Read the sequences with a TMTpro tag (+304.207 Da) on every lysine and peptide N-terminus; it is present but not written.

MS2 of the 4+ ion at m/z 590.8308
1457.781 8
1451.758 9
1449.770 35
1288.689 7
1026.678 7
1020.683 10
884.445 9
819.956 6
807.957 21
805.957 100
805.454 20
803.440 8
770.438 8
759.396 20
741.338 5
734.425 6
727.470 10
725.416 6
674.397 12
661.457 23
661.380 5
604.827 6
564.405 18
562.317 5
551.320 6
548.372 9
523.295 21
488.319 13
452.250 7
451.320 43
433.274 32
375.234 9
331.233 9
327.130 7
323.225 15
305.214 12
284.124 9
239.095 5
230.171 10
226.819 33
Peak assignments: y1 +K 451.320; y2 +I 564.405; y3 +P 661.457; y3^2 331.233; b1 +Q 433.274; b4 +PND 759.396; PGE internal 284.124; PND internal 327.130; intact tag 305.214
Assignment: QPNDPGEITNEVTPIK
Est. probability: 90%
Modifications: only the fixed ones
Formula: C91[13C]14H172N22[15N]4O34
Error: +2.6 ppm
Explained intensity: 28%
Cleavages seen: 5 of 15
Precursor neutral mass: 2359.294 Da
Residues whose order the peaks leave open: P2-D4, P5-T13

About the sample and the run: The sample was digested using trypsin. The mass spectrometer used for acquisition was Orbitrap Fusion Lumos.